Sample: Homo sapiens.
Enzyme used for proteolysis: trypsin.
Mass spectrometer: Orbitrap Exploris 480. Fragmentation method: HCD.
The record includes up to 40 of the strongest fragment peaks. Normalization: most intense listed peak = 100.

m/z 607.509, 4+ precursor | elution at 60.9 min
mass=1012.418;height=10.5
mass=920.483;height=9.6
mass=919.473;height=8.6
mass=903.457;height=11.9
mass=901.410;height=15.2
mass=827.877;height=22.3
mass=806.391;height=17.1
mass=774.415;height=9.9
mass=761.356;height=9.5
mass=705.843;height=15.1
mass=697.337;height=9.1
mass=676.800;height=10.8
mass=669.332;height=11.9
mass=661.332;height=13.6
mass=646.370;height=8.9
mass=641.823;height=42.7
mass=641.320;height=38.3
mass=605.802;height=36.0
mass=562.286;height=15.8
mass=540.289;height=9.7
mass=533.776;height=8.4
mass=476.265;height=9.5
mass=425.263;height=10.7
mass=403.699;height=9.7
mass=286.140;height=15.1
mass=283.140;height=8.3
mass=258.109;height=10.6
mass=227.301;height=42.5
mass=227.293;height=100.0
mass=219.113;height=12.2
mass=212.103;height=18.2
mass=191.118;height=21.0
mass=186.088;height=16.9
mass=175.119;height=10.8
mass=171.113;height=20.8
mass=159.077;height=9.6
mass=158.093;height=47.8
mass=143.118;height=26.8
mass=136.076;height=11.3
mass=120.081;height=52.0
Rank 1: NAFAC(cys)FDEEASGFIHEDHLR
Confidence: 90%
Explained intensity: 58%
Backbone bonds with an ion: 15 of 19
Protein match: Myosin regulatory light polypeptide 9 (MYL9, P24844)
Protein positions: 105-124
Order not shown by the fragments: N1-A2, F3-A4, D7-E8, H18-L19
Assigned peaks:
  120.08 immonium F
  158.09 a2+
  159.08 int. AS
  175.12 y1+
  186.09 b2+
  191.12 int. AF-CO
  219.11 int. AF
  403.70 y6++
  425.26 y3+
  533.78 y8++
  540.29 y4+
  562.29 y9++
  605.80 y10++
  641.32 y11++
  641.82 y11++ isotope
  669.33 y5+
  705.84 y12++
  761.36 y13-H2O++
  806.39 y6+
  827.88 y14++
  901.41 y15++
  919.47 y7+
  920.48 y7+ isotope
  1012.42 y16++